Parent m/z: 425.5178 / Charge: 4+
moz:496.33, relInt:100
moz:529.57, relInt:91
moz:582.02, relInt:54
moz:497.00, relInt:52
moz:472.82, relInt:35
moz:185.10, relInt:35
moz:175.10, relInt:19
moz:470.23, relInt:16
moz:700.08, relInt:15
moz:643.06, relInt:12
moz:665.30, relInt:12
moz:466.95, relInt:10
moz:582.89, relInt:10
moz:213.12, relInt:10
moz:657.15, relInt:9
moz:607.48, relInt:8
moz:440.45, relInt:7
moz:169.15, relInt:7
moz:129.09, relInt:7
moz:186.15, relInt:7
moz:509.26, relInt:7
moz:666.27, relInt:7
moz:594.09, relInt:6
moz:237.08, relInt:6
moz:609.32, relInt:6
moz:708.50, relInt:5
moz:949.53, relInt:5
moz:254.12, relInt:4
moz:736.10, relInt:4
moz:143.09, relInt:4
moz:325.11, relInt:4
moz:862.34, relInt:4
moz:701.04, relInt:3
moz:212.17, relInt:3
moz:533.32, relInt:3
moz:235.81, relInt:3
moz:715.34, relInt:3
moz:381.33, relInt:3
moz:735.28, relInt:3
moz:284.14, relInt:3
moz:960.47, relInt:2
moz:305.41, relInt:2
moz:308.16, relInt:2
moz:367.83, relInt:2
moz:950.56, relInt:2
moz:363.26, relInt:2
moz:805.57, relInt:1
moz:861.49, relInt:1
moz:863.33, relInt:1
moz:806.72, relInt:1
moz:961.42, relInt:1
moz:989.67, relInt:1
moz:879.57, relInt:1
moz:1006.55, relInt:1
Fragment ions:
| m/z | ion |
|---|---|
| 175.10 | y1+ |
| 185.10 | a2+ |
| 213.12 | b2+ |
| 235.81 | y4++ |
| 284.14 | b3+ |
| 381.33 | b4+ |
| 466.95 | y13-H2O+++ or y13-NH3+++ |
| 470.23 | y4+ |
| 472.82 | y13+++ |
| 496.33 | y14+++ |
| 529.57 | y15+++ |
| 533.32 | y10++ |
| 582.02 | y11++ |
| 609.32 | y5-NH3+ |
| 715.34 | b7-H2O+ |
| 879.57 | y8+ |
| 949.53 | y9-NH3+ |
| 950.56 | y9-NH3+ M+1 |
Rank 1: LVAPRPVSGPVRPVVR (confidence 0.99)
PTMs: none; Chemical formula: C77H135N25O18; Calculated mass: 1698.0417 Da; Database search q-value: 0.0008

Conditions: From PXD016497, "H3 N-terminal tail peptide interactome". The sample analysed here came from Xenopus laevis. Conditions of this sample: material: egg extract; extract: biotinylated H3.3 N-terminal tail peptide pull-down, streptavidin beads. The digest was prepared with trypsin. Spectra were acquired by HCD fragmentation; the instrument was Orbitrap Fusion. Fragments were measured at unit resolution, so match them within 0.5 m/z.